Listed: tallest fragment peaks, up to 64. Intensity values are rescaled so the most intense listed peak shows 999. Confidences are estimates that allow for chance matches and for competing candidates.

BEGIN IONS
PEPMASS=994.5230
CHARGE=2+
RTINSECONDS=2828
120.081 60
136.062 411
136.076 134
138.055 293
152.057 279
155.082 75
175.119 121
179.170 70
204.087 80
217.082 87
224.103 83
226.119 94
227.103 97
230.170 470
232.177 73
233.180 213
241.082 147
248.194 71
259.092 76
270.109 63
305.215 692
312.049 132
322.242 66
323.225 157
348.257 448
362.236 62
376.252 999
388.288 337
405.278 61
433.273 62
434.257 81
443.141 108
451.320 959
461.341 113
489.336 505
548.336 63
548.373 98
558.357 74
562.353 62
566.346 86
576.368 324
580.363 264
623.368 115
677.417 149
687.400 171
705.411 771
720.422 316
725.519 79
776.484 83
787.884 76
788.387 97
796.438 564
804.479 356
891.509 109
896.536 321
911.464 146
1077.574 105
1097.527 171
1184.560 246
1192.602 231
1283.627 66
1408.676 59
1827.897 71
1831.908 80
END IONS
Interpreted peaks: y1 = 451.320; y2 = 580.363; y4 = 796.438; y5 = 911.464; y7 = 1097.527; y8 = 1184.560; y9 = 1283.627; b1 = 376.252; b2 = 489.336; b3 = 576.368; b4 = 705.411; b5 = 804.479; b6 = 891.509; b8 = 1077.574; b9 = 1192.602; b11 = 1408.676; y2-18 = 562.353; b3-18 = 558.357; b4-18 = 687.400; a1 = 348.257; a2 = 461.341; a3 = 548.373; a4 = 677.417; a5 = 776.484; int(SE) = 217.082; int(EE-18) = 241.082; int(EE) = 259.092; whole tag = 305.215
Match: [TMTpro]-ALSEVSGEDSEEK[TMTpro] (99%)
PTMs: a TMTpro tag on the N-terminus and a TMTpro tag on K13
Chemical formula: C71[13C]14H140N16[15N]4O33
Share of listed intensity explained: 61%
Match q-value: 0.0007
Protein match: Volume-regulated anion channel subunit LRRC8C (Lrrc8c, Q8R502)
Species: Mus musculus
Neutral mass: 1987.031 Da
Order taken from the database: G7-E8, S10-E11

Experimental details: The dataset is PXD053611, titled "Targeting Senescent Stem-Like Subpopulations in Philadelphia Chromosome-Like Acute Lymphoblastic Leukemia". The analysed material came from Mus musculus. The sample: run type: fraction series; material: leukemia cells from xenograft; health: CRLF2-rearranged Ph-like B-cell acute lymphoblastic leukemia; treatment: ruxolitinib in vivo; extract: TiO2 phosphopeptide enrichment; mixed channels: ruxolitinib 0, 3, 7, 28, 56 days in two xenograft models; fraction: 5. For digestion, trypsin was used. Acquisition: HCD on Q Exactive HF.